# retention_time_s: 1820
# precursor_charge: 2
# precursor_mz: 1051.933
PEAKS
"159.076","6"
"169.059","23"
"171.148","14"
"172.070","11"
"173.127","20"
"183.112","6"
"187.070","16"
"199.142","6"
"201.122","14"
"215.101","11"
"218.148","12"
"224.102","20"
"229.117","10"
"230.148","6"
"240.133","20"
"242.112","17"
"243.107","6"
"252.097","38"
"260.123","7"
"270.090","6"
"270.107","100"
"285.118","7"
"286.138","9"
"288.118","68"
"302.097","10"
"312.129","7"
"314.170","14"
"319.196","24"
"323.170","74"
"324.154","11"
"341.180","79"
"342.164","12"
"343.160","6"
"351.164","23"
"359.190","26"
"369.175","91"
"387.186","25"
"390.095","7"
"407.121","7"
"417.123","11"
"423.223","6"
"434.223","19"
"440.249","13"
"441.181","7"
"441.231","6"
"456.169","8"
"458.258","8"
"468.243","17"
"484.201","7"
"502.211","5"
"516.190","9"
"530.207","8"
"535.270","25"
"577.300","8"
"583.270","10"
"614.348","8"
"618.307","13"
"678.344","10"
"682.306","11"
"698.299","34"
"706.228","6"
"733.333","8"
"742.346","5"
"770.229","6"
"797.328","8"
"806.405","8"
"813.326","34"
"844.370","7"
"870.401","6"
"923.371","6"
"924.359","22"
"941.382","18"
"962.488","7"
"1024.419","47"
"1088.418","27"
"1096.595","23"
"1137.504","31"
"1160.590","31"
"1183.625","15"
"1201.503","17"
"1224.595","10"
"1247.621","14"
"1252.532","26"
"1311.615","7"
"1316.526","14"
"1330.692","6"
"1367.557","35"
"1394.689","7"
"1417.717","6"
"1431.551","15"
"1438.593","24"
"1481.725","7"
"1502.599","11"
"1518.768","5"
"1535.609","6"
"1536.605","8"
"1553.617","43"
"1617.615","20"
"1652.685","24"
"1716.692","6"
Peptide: EGTVVDADDLM[Oxidation]QDM[Dioxidation]TDTAK
Probability correct: 90%
Chemical formula: C82H135N21O39S2
Explained intensity: 57%
Bond coverage: 16 of 18
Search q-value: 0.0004
Protein's organism: Flavobacterium johnsoniae
Neutral mass: 2101.851 Da
Order not shown by the fragments: E1-G2, A18-K19
Assigned peaks: 218.15 y2; 319.20 y3; 434.22 y4; 535.27 y5; 698.30 y6; 813.33 y7; 941.38 y8; 1088.42 y9; 1201.50 y10; 1316.53 y11; 1431.55 y12; 1502.60 y13; 1617.62 y14; 1716.69 y15; 187.07 b2; 288.12 b3; 387.19 b4; 201.12 y2-NH3; 923.37 y8-H2O; 924.36 y8-NH3; 1024.42 y9-CH4SO; 1137.50 y10-CH4SO; 1252.53 y11-CH4SO; 1367.56 y12-CH4SO; 1438.59 y13-CH4SO; 1553.62 y14-CH4SO; 1652.69 y15-CH4SO; 169.06 b2-H2O; 270.11 b3-H2O; 369.18 b4-H2O; 468.24 b5-H2O; 583.27 b6-H2O; 159.08 a2; 260.12 a3; 359.19 a4; 286.14 VDA internal; 302.10 DAD internal; 314.17 VVD internal; 407.12 QDM[Dioxidation] internal; 417.12 DADD internal

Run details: Origin (species): Flavobacterium johnsoniae UW101. Experimental condition: strain: UW101; material: soluble fraction; extract: SDS-PAGE gel bands, trypsin digest. Proteolysis was carried out with trypsin. Acquisition was done on Orbitrap Fusion Lumos.